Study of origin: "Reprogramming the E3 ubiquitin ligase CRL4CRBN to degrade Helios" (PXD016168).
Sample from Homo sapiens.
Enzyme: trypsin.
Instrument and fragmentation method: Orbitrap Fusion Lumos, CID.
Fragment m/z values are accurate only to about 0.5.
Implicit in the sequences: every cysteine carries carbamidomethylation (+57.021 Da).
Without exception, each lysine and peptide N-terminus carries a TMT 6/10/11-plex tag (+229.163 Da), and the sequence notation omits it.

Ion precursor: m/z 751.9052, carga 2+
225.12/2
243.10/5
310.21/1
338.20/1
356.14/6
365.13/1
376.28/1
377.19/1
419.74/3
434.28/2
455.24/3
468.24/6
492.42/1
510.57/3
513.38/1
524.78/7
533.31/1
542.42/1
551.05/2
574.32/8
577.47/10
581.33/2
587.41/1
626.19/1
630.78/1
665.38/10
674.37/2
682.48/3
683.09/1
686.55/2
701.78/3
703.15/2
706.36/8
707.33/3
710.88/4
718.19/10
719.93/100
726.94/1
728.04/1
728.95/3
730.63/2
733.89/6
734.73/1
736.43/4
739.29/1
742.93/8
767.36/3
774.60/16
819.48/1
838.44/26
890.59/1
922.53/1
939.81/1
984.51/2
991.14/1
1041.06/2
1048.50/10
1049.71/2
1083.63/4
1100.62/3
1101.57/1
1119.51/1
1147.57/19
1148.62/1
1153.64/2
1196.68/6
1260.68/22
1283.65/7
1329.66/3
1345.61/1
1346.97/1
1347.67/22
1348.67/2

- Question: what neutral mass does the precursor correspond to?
  Computed: 1501.796 Da. Method: (m/z − 1.00728) × 2.

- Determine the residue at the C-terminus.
  It is histidine (H).

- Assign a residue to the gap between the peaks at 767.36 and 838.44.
  It works out to 71.08, which fits alanine (A) (residue mass 71.04).

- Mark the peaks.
  243.10,y2
356.14,y3
455.24,y4
665.38,y6
736.43,y7
767.36,b4
838.44,b5
1048.50,b7
1147.57,b8
1260.68,b9
1347.67,b10
1329.66,b10-H2O
742.93,p-H2O++
1148.62,b8 isotope
1348.67,b10 isotope

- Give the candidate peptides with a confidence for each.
  M[Oxidation]GFWAPLVLSH
Conf.: 99%
Other candidates: none close

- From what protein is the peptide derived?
  Charged multivesicular body protein 7 (CHMP7, Q8WUX9), residues 53 to 63.

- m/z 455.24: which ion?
  The annotation at m/z 455.24 is y4, which stands for the last 4 residues (VLSH), charge 1+.